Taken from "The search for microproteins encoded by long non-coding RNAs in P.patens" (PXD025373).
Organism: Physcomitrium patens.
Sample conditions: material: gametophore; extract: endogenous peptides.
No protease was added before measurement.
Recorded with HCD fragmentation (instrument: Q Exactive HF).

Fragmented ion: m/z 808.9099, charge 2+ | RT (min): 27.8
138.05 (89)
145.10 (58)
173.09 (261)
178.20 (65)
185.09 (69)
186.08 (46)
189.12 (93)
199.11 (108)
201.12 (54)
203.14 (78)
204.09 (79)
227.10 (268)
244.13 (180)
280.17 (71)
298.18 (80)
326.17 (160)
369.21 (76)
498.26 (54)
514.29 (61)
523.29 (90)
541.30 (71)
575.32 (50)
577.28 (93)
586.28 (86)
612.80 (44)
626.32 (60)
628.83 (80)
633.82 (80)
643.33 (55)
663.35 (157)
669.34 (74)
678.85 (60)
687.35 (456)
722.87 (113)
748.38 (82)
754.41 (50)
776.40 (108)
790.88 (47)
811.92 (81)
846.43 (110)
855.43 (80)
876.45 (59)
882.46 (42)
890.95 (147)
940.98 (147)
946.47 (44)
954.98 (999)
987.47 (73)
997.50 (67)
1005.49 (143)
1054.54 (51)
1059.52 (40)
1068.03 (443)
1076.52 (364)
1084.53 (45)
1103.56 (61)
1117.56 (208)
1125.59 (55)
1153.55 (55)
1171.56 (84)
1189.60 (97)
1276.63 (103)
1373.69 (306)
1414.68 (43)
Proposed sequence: TAAPSIAEQKGADSSLA (prob. 99%)
Chemical formula: C67H113N19O27
Calculated mass: 1615.8053 Da
From protein: phosphoserine transaminase (LOC112286763, A0A2K1K3B7)
Organism: Physcomitrium patens
Precursor neutral mass: 1615.805 Da
Order taken from the database: T1-A2, K10-A12, D13-S15, L16-A17
Explained peaks: a2 (145.10), b2 (173.09), y2 (203.14), b3 (244.13), internal-PSI-H2O (280.17), internal-PSI (298.18), internal-APSI (369.21), internal-PSIAE (498.26), b6-H2O (523.29), b6 (541.30), internal-PSIAEQ (626.32), y14 2+ (687.35), y15 2+ (722.87), y8 (748.38), y9 (876.45), y10-H2O (987.47), y10 (1005.49), y11 (1076.52), b12 (1125.59), y12 (1189.60), y13 (1276.63), y14 (1373.69), b15 (1414.68)